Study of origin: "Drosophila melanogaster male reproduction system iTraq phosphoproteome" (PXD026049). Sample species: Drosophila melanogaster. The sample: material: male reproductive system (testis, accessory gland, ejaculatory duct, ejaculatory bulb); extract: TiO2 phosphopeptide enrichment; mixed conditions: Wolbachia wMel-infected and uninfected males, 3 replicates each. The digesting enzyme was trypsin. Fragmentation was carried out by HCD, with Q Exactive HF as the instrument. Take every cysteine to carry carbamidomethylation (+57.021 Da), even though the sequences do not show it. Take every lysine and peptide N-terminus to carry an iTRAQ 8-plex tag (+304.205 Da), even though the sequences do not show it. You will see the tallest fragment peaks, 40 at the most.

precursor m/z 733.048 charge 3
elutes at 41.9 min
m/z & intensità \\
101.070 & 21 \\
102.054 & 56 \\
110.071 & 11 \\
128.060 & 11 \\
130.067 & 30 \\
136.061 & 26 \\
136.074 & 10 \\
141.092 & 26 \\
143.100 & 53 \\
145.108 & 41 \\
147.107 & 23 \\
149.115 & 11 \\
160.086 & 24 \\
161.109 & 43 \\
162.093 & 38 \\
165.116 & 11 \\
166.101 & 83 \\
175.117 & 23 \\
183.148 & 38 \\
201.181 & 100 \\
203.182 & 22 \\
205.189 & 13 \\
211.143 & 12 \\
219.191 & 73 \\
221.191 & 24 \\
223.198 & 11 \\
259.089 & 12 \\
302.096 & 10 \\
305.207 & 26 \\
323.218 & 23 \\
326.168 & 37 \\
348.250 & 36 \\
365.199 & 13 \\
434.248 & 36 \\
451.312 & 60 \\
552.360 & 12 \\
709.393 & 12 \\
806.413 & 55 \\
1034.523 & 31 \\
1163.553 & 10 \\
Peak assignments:
102.054: immonium E
305.207: whole tag
434.248: b(1)
451.312: y(1)
709.393: y(3)
806.413: b(5)
1034.523: b(7)
1163.553: b(8)
Possible peptides:
1) ETVGDVEEPLDEEK [90%]
Elemental formula: C80[13C]14H153N21[15N]2O36 | Cleavages seen: 6 of 13 | Protein: IP06931p (Dmel\CG15136, Q9VJF5) | Location: 157-170